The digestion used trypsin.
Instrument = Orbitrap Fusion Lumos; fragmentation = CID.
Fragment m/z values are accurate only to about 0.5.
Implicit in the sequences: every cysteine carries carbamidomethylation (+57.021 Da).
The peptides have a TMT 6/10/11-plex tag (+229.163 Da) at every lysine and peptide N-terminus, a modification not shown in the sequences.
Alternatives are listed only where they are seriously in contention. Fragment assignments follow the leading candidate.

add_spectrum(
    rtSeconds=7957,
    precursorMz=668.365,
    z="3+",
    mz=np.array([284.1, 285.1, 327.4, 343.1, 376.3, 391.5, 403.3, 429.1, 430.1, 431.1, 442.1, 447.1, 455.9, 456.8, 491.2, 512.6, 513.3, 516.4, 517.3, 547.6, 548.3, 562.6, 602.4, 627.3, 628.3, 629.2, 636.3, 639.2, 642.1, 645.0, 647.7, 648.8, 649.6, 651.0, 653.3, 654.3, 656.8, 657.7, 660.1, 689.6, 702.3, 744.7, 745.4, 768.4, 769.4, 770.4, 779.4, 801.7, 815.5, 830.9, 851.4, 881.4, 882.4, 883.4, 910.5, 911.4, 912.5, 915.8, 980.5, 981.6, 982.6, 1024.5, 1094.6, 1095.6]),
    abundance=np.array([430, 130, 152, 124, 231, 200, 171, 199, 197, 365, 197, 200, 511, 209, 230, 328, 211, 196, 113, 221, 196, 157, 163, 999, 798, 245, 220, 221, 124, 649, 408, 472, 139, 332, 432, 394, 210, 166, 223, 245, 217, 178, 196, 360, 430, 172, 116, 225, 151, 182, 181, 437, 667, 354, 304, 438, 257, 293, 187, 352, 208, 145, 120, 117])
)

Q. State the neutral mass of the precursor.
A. The calculation (m/z − 1.00728) × 3 returns 2002.073 Da.

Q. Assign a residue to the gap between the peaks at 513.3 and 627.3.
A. The residue matching the gap of 114.0 is asparagine (N), residue mass 114.0.

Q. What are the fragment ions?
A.
| m/z | ion |
|---|---|
| 403.3 | y3 +VER |
| 516.4 | y4 +I |
| 653.3 | y5 +H |
| 327.4 | y5++ |
| 768.4 | y6 +D |
| 881.4 | y7 +L |
| 980.5 | y8 +V |
| 547.6 | y9++ +L |
| 513.3 | b3 +DPA |
| 627.3 | b4 +N |
| 910.5 | b7 +PGE |
| 512.6 | b8++ +L |
| 744.7 | b12++ |

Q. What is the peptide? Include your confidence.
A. DPANPGELVLDHIVER (prob. 0.99)

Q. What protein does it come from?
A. Structure-specific endonuclease subunit MUS81 (MUS81, Q96NY9), residues 319 to 334.

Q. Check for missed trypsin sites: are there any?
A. There are none.

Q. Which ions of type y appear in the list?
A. y3, y4, y5, y6, y7, y8 and y9.